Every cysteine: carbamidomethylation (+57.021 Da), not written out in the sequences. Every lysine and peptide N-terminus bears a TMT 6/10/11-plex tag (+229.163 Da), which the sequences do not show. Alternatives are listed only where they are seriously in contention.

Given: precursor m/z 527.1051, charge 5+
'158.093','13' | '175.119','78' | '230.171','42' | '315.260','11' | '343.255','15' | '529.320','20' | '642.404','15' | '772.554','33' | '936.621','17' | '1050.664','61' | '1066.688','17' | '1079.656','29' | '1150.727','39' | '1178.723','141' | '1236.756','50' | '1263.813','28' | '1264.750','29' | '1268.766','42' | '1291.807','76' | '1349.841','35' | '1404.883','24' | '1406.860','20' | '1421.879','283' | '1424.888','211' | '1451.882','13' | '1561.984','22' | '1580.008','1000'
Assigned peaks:
158.093,y1-17
175.119,y1
230.171,intact tag
529.320,b3
642.404,b4
1079.656,y8
Putative IDs:
* GLELLAASEAPRDPPGQAKPR: low, 60%
Neutral mass: 2630.489 Da

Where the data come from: This one is from Homo sapiens. Conditions of this sample: strain: iPSC line with NKX2-1 GFP and SFTPC tdTomato reporters; material: iPSC-derived alveolar epithelial type 2 cells; genotype: doxycycline-inducible KRAS G12D in AAVS1; extract: whole proteome; tmt mix: doxycycline vs vehicle. The sample was digested using trypsin. MS instrument: Q Exactive HF-X. Peaks come from MaxQuant's processed lists, in which most multiply charged fragments are given as 1+.